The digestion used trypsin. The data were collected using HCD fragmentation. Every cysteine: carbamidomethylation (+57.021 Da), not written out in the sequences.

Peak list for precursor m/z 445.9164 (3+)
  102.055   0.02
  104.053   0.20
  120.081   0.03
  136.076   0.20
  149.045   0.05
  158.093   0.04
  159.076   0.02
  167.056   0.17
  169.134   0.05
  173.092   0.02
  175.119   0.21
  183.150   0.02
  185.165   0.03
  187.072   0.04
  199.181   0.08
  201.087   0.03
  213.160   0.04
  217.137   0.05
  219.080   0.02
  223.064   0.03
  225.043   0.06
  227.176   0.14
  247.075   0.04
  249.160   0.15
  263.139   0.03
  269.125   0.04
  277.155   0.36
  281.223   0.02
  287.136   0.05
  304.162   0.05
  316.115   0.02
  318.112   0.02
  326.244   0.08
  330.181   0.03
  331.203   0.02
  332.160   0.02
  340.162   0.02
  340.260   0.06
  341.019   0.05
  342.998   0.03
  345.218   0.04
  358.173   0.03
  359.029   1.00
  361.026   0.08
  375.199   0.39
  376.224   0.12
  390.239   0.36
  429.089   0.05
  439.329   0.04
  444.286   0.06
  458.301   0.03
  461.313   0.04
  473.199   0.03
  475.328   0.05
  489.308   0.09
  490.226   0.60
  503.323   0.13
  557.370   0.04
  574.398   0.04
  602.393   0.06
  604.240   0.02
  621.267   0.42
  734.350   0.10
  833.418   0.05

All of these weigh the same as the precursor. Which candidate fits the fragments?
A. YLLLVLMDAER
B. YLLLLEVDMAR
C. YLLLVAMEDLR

Candidate A: YLLLVLMDAER. Matched b and y ions per candidate: 11 for A, 5 for B and 8 for C.

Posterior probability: 0.99
Peak assignments: {"immonium E": 102.06, "immonium M": 104.05, "immonium Y": 136.08, "y1-NH3": 158.09, "int(DA-CO)": 159.08, "int(AE-CO)": 173.09, "y1": 175.12, "int(LV-CO)": 185.17, "int(DA)": 187.07, "int(LL-CO)": 199.18, "int(AE)": 201.09, "int(LV)": 213.16, "int(MD-CO)": 219.08, "int(LL)": 227.18, "int(MD)": 247.08, "a2": 249.16, "b2": 277.16, "y2-NH3": 287.14, "y2": 304.16, "int(DAE)": 316.12, "int(MDA)": 318.11, "int(LLV)": 326.24, "int(LLL)": 340.26, "y3-NH3": 358.17, "y3": 375.20, "b3": 390.24, "int(LLLV)": 439.33, "y4-NH3": 473.20, "a4": 475.33, "y4": 490.23, "b4": 503.32, "a5": 574.40, "b5": 602.39, "y5-NH3": 604.24, "y5": 621.27, "y6": 734.35, "y7": 833.42}